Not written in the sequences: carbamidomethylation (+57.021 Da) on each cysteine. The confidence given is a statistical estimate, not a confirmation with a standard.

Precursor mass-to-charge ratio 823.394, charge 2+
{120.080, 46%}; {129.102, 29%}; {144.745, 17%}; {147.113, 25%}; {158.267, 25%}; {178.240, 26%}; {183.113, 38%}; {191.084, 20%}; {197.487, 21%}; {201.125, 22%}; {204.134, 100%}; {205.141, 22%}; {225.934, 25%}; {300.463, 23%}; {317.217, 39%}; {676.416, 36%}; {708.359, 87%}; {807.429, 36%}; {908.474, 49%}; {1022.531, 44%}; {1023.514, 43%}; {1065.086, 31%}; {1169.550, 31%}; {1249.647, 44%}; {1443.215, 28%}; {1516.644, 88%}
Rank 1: VTEFM(+15.99)NTVDEFLGK
Certainty: 0.99
Modifications: oxidation on M5 | Formula: C73H112N16O25S | Theoretical neutral mass: 1644.7705 Da | Bond coverage: 9 of 13 | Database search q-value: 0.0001 | Precursor neutral mass: 1644.773 Da
Ion assignments: {"y1 +K": 147.113, "y2 +G": 204.134, "y3 +L": 317.217, "y6 +DEF": 708.359, "y7 +V": 807.429, "y8 +T": 908.474, "y9 +N": 1022.531, "y10 +M(+15.99)": 1169.550, "b2 +VT": 201.125, "y1-H2O": 129.102, "b2-H2O": 183.113, "imm. F": 120.080}

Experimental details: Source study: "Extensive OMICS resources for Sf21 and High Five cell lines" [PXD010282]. Species listed for the study: Spodoptera frugiperda and Trichoplusia ni. The sample: strain: High Five; material: cells; extract: tryptic peptides, high pH reversed-phase prefractionated; method: MaxQuant Andromeda peak list, HCD FTMS. Peptides were produced with trypsin as the protease. These are deconvoluted peaks, so an ion of higher charge, the precursor included, can appear at its 1+ m/z.